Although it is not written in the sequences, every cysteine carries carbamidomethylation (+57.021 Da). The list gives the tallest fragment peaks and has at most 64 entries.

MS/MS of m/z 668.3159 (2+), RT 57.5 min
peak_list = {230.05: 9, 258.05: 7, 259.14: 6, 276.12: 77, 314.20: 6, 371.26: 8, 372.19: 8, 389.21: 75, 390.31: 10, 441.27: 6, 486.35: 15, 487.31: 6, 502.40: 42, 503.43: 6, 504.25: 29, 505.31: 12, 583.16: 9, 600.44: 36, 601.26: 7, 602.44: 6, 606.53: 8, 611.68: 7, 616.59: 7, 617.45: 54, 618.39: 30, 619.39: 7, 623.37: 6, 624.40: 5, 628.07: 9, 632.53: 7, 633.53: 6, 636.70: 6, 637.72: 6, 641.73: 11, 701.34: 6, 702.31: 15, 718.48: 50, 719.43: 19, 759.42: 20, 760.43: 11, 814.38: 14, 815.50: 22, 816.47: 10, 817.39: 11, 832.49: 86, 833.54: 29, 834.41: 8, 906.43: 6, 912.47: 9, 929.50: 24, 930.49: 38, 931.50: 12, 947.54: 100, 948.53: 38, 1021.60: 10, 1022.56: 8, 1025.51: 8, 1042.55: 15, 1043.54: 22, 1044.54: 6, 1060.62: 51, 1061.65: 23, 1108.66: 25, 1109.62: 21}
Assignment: CDLDNTDLITR (confidence 99%)
Modified residues: only the fixed ones | Formula: C53H90N16O22S | Calculated monoisotopic mass: 1334.6136 Da | Precursor error: +2.7 ppm | Explained intensity: 73% | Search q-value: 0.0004 | Protein: Adenylate kinase (adk, Q601J4) | Location: 150-160 | Species: Mesomycoplasma hyopneumoniae | Observed mass: 1334.617 Da
Fragment matches: 947.54 is y8, 832.49 is y7, 276.12 is b2, 389.21 is b3, 617.45 is y5, 1060.62 is y9, 718.48 is y6, 502.40 is y4, 930.49 is y8-NH3 or b8-NH3, 948.53 is y8 iso1, 600.44 is y5-NH3, 833.54 is y7 iso1, 504.25 is b4, 929.50 is y8-H2O or b8-H2O, 1061.65 is y9 iso1, 1043.54 is b9-NH3, 815.50 is y7-NH3, 702.31 is b6-NH3, 486.35 is b4-H2O, 1042.55 is b9-H2O, 505.31 is b4 iso1, 817.39 is b7-NH3, 816.47 is y7-NH3 iso1, 390.31 is b3 iso1, 371.26 is y3-H2O or b3-H2O, 258.05 is b2-H2O, 503.43 is y4 iso1, 701.34 is b6-H2O, 487.31 is b4-H2O iso1, 1044.54 is b9-NH3 iso1

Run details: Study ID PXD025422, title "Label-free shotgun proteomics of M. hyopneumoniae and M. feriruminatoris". Species in the dataset: Mesomycoplasma hyopneumoniae 232 and Mycoplasma feriruminatoris. Sample details: strain: 232; material: cells; medium: Hayflick medium without glucose with 0.5% sodium pyruvate; time: 48 h growth. Proteolysis: trypsin. Note that the data were acquired on LTQ Orbitrap Velos with CID fragmentation. Fragment m/z values are accurate only to about 0.5.